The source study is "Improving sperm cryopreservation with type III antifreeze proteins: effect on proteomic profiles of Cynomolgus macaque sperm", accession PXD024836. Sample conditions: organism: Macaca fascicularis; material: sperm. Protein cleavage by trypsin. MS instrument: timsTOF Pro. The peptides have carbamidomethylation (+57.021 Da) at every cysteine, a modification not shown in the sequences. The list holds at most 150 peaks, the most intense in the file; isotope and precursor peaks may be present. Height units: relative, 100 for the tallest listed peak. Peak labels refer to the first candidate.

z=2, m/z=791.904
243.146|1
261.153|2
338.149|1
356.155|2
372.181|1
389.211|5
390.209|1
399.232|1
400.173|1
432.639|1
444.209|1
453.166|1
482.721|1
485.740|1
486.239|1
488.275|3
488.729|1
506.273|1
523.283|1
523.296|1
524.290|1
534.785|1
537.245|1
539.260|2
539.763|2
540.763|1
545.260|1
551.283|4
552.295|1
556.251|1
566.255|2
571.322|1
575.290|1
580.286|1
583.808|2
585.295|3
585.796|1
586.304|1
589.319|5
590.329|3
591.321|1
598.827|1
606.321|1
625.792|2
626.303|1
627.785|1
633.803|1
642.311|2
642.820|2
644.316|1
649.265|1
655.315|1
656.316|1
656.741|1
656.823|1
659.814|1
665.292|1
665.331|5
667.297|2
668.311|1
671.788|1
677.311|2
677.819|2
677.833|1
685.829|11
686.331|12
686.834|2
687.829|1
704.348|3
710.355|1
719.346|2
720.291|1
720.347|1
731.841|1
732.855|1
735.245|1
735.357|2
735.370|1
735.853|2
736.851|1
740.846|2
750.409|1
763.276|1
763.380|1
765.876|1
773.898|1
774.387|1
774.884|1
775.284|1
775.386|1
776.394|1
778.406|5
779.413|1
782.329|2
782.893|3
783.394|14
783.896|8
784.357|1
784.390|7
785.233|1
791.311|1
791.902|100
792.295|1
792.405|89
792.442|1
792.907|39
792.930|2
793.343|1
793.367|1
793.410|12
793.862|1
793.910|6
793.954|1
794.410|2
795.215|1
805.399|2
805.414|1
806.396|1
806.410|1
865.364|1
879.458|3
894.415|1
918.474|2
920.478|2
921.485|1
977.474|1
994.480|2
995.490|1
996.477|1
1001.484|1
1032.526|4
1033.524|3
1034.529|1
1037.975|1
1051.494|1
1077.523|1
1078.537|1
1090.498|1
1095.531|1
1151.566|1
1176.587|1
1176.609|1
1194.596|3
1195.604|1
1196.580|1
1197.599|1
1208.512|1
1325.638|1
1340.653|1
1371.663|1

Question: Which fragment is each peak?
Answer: {"261.153": "y2 +NK", "389.211": "y3 +Q", "488.275": "y4 +V", "589.319": "y5 +T", "704.348": "y6 +D", "805.399": "y7 +T", "918.474": "y8 +L", "1032.526": "y9 +N", "585.295": "y10(2+) +H", "642.311": "y11(2+) +N", "685.829": "y12(2+) +S", "735.370": "y13(2+) +V", "551.283": "b5", "665.331": "b6 +N", "778.406": "b7 +L", "879.458": "b8 +T", "994.480": "b9 +D", "1095.531": "b10 +T", "1194.596": "b11 +V", "372.181": "y3-NH3", "571.322": "y5-H2O", "686.331": "y6-H2O", "1151.566": "y10-H2O", "633.803": "y11-NH3(2+)", "677.311": "y12-NH3(2+)", "977.474": "b9-NH3", "1077.523": "b10-H2O", "539.260": "b10-H2O(2+)", "539.763": "b10-NH3(2+)", "1176.609": "b11-H2O", "523.296": "a5", "782.893": "precursor-H2O(2+)", "783.394": "precursor-NH3(2+)", "791.902": "precursor(2+)", "585.796": "y10(2+) isotope", "677.819": "y12-NH3(2+) isotope", "779.413": "b7 isotope", "783.896": "precursor-NH3(2+) isotope", "784.390": "precursor-NH3(2+) 2nd isotope", "792.405": "precursor(2+) isotope", "792.907": "precursor(2+) 2nd isotope", "806.396": "y7 isotope", "806.410": "y7 isotope", "995.490": "b9 isotope", "1033.524": "y9 isotope", "1034.529": "y9 2nd isotope", "1195.604": "b11 isotope"}

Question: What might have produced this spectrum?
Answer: IVSNHNLTDTVQNK 0.99